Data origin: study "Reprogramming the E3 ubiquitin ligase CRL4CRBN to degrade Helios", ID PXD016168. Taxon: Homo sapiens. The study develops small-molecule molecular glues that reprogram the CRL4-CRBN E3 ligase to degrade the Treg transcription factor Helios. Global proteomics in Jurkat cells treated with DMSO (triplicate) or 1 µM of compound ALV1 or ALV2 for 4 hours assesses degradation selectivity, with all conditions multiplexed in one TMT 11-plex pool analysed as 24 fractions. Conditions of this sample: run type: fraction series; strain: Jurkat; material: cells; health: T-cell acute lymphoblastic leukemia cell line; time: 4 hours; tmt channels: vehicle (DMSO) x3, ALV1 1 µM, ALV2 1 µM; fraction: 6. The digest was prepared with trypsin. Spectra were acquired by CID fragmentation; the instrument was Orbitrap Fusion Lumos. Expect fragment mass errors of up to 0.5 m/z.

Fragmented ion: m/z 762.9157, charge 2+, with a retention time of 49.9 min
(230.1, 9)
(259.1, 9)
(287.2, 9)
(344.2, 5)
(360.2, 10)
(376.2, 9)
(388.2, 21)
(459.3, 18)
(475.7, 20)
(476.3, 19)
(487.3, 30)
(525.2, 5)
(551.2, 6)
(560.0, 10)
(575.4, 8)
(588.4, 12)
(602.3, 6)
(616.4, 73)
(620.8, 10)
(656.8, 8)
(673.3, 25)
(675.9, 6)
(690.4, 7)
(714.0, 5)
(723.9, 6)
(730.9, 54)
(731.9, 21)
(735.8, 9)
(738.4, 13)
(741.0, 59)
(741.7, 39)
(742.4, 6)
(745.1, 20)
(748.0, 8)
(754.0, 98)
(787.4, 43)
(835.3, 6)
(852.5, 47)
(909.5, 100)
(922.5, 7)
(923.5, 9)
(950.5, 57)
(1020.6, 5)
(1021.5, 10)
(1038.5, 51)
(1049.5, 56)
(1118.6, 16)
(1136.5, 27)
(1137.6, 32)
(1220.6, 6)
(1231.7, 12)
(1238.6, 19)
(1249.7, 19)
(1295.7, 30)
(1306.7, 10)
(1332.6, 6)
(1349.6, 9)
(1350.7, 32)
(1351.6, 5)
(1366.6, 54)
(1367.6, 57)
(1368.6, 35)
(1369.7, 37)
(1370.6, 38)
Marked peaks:
ion	m/z
y4	476.3
y5	575.4
y6	738.4
y7	852.5
y8	909.5
y9	1038.5
y10	1137.6
y11	1238.6
b1	287.2
b2	388.2
b3	487.3
b4	616.4
b5	673.3
b6	787.4
b7	950.5
b8	1049.5
b9	1136.5
b10	1249.7
b11	1350.7
y7-NH3	835.3
y9-H2O	1020.6
y11-H2O	1220.6
b9-H2O	1118.6
b10-H2O	1231.7
b11-H2O	1332.6
a2	360.2
a4	588.4
a7	922.5
a1 or y2-NH3	259.1
a3 or y4-NH3	459.3
y9-NH3 or a8	1021.5
prec-H2O²⁺	754.0
b11 isotope	1351.6
Suggested sequence: (tmt)-GTVEGNYVSLTR
How sure: high, 99%
Competing matches: nothing close
Mods: a TMT 6/10/11-plex tag on the N-terminus
Monoisotopic mass: 1523.8147 Da
Mass error: +1.4 ppm
Explained intensity: 60%
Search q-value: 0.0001
Protein: Retinoblastoma-like protein 2 (RBL2, Q08999)
Precursor neutral mass: 1523.817 Da
Order not shown by the fragments: none